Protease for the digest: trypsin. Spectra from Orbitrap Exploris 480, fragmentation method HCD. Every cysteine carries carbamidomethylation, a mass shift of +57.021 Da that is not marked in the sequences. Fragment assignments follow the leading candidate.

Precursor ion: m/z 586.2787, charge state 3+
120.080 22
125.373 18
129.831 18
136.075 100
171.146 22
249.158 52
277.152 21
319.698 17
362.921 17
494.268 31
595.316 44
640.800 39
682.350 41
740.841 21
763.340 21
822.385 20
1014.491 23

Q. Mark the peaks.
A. y(4) at 494.268; y(5) +T at 595.316; y(6) +S at 682.350; y(9) +FNA at 1014.491; y(11) 2+ +HE at 640.800; y(13) 2+ +AE at 740.841; b(2) +LY at 277.152; a(2) at 249.158; immonium F at 120.080; immonium Y at 136.075

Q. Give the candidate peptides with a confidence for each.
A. LYAEHEFNASTFTAR, probability 99%

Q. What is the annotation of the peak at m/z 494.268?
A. m/z 494.268 represents y(4), namely the last 4 residues (FTAR), charge 1+.

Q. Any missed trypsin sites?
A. No missed sites.

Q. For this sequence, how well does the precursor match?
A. Compared with the calculated m/z (586.2812), the error amounts to -4.2 ppm.